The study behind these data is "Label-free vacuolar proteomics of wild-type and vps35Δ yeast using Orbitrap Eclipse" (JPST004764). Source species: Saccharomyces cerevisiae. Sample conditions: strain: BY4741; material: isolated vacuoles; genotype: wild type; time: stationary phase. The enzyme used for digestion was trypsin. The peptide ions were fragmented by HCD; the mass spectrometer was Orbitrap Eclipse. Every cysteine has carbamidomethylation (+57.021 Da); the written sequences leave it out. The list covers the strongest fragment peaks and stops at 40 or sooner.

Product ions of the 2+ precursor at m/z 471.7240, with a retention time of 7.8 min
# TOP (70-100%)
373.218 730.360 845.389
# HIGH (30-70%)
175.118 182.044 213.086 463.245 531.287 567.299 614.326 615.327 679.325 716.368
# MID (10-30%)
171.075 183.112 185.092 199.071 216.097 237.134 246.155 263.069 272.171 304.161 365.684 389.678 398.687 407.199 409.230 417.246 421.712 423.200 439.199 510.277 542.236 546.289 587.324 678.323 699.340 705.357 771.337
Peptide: PDYGHPTR
P(correct): 99%
Elemental formula: C41H59N13O13
Calculated monoisotopic mass: 941.4355 Da
Protein's organism: Saccharomyces cerevisiae
Cleavage: one end was not made by the enzyme
Residues whose order the peaks leave open: P6-T7
Fragment ions: y1 at 175.118, y3 at 373.218, y4 at 510.277, y5 at 567.299, y6 at 730.360, y6^2+ at 365.684, y7 at 845.389, y7^2+ at 423.200, b2 at 213.086, a2 at 185.092